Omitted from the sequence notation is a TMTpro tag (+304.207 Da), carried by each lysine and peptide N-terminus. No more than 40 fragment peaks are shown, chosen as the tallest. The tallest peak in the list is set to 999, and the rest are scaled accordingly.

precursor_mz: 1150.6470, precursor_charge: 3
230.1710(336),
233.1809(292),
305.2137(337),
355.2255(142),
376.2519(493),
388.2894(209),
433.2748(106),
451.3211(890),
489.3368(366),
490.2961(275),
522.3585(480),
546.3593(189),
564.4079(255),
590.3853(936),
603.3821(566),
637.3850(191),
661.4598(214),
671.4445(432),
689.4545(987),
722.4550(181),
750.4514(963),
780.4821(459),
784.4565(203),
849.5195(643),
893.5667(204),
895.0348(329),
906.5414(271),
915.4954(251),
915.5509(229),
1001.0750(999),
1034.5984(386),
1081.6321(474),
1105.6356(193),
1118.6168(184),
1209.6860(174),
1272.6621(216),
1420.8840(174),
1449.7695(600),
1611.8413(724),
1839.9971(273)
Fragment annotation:
451.3211	y1 +K
564.4079	y2 +L
780.4821	y4 +SE
893.5667	y5 +I
1081.6321	y7 +GM
1209.6860	y8 +Q
895.0348	y10²⁺ +KF
1001.0750	y12²⁺ +PD
433.2748	b2 +GA
490.2961	b3 +G
603.3821	b4 +L
750.4514	b5 +F
849.5195	b6 +V
906.5414	b7 +G
1034.5984	b8 +Q
1105.6356	b9 +A
1449.7695	b13
722.4550	a5
305.2137	intact tag
Peptide: GAGLFVGQAGTADPDKFQGMISELK
Probability correct: 0.99
Cleavages seen: 16 of 24
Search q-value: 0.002
Observed mass: 3448.919 Da
Stretches of unproven order: G1-A2, G10-D13, P14-D15, K16-F17, G19-M20, S22-E23

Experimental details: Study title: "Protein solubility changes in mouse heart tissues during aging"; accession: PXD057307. organism=Mus musculus. The sample: material: heart tissue; fraction: 31. Proteins were subjected to digestion with trypsin. Acquisition: HCD on Q Exactive HF.